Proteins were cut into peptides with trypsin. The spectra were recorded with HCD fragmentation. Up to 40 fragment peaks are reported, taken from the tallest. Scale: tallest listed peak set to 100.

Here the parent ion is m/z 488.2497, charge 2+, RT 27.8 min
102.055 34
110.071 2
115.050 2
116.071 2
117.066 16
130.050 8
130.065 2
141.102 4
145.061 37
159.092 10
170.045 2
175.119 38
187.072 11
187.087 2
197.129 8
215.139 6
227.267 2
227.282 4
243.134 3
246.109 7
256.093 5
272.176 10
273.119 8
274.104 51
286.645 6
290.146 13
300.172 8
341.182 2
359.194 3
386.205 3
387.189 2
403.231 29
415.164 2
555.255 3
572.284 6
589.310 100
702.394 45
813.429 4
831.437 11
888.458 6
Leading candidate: SGEIWIDR
Reliability: 0.99
PTMs: none
Formula: C43H66N12O14
Error: +2.8 ppm
Bonds covered: 7 of 7
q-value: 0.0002
Order not shown by the fragments: none
Peak annotations:
102.055 34 imm. E
110.071 2 ?
115.050 2 ?
116.071 2 ?
117.066 16 a2
130.050 8 ?
130.065 2 ?
141.102 4 ?
145.061 37 b2
159.092 10 imm. W
170.045 2 ?
175.119 38 y1
187.072 11 int. GE
187.087 2 ?
197.129 8 ?
215.139 6 int. EI-28
227.267 2 ?
227.282 4 ?
243.134 3 int. EI
246.109 7 a3
256.093 5 b3-18
272.176 10 int. IW-28
273.119 8 y2-17
274.104 51 b3
286.645 6 y4-17(2+)
290.146 13 y2
300.172 8 int. IW
341.182 2 ?
359.194 3 a4
386.205 3 y3-17
387.189 2 b4
403.231 29 y3
415.164 2 ?
555.255 3 b5-18
572.284 6 y4-17
589.310 100 y4
702.394 45 y5
813.429 4 y6-18
831.437 11 y6
888.458 6 y7